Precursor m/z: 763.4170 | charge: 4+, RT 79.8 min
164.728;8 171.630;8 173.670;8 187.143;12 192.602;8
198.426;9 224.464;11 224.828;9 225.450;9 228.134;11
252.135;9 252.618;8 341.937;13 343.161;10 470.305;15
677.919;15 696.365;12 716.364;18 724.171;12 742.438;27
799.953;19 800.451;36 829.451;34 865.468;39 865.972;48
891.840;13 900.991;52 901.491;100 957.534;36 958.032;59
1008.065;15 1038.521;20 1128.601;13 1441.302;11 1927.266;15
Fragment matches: int VDQ 343.161, y4 470.305, y12++ 677.919, b6 696.365, y13++ 742.438, y14++ 799.953, y14++ isotope 800.451, y15++ 865.468, y15++ isotope 865.972, y16++ 900.991, y16++ isotope 901.491, y17++ 957.534, y17++ isotope 958.032, b9 1038.521, y20++ 1128.601
Proposed peptides:
#1 QTPQQIVDQVLAMDEGLRFQVLAPVVR (confidence 0.90)
Modifications: none | Molecular formula: C135H224N38O40S | Intensity explained: 67% | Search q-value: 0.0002 | Species: Mycolicibacterium smegmatis | Precursor neutral mass: 3049.639 Da

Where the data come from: Organism: Mycolicibacterium smegmatis. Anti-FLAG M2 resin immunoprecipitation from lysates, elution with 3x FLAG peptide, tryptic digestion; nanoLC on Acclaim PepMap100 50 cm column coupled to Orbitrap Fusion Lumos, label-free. Sample conditions: material: cells; genotype: CarD-FLAG; treatment: anhydrotetracycline induction; dose: 1 ng/mL anhydrotetracycline; time: exponential phase (6 h); medium: Middlebrook 7H9 with 0.2% glycerol and 0.05% Tween 80; extract: anti-FLAG immunoprecipitation eluate. Proteins were subjected to digestion with trypsin. Recorded with HCD fragmentation (instrument: Orbitrap Fusion Lumos).